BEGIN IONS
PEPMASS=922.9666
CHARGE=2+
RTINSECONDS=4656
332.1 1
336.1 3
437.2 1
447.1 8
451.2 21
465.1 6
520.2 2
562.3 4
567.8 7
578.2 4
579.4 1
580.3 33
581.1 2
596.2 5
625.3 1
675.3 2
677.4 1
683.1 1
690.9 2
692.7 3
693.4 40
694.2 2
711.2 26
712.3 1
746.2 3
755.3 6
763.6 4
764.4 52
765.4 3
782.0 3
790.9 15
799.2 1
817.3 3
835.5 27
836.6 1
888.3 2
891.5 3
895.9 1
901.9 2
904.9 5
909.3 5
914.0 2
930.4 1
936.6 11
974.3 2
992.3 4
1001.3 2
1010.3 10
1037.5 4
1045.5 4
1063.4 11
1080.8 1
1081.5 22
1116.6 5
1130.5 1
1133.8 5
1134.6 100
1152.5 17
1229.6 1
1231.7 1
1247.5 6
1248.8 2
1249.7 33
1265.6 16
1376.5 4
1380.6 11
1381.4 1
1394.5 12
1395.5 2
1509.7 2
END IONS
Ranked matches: {"TYAEMDPTTAALEK(tmtpro)": "secure, 99%"}
Calculated mass: 1843.9198 Da
Intensity explained: 90%
Bonds covered: 12 of 13
Observed mass: 1843.919 Da
Residues the ladder does not order: T1-Y2
Peak identities:
mz,ion
1134.6,y8
764.4,y4
693.4,y3
1249.7,y9
580.3,y2
835.5,y5
711.2,b6
1081.5,b10
451.2,y1
1152.5,b11
1265.6,b12
790.9,y12²⁺
1394.5,b13
936.6,y6
1063.4,b10-H2O
1380.6,y10
1010.3,b9
447.1,b4-H2O
567.8,y8²⁺
755.3,y11²⁺
465.1,b4
1247.5,b12-H2O
1116.6,y8-H2O
909.3,b8
596.2,b5
578.2,b5-H2O
992.3,b9-H2O
1037.5,y7
562.3,y2-H2O
1376.5,b13-H2O
782.0,y12-H2O²⁺
336.1,b3
765.4,y4 13C
1395.5,b13 13C
914.0,parent-H2O²⁺
690.9,y10²⁺
581.1,y2 13C
1231.7,y9-H2O
579.4,b5-H2O 13C
712.3,b6 13C
836.6,y5 13C

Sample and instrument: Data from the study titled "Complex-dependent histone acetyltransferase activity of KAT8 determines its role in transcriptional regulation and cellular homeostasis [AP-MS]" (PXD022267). Sample source (organism): Homo sapiens. Anti-FLAG M2 immunoprecipitation from THP-1 lysates, on-bead LysC/trypsin digestion, TMTpro 16-plex labelling, high-pH reversed-phase fractionation into superfractions; nanoAcquity UPLC, 50 cm EasySpray column, Orbitrap Fusion Lumos SPS-MS3. Sample conditions: strain: THP-1; material: cells, anti-FLAG immunoprecipitate; treatment: anti-FLAG pull-down; mixed bait: parental, FLAG-KANSL2, FLAG-KANSL3, FLAG-KAT8. Enzyme used for proteolysis: trypsin. Precursors were fragmented using CID; instrument: Orbitrap Fusion Lumos. The fragment scans are low resolution (about ±0.5 m/z).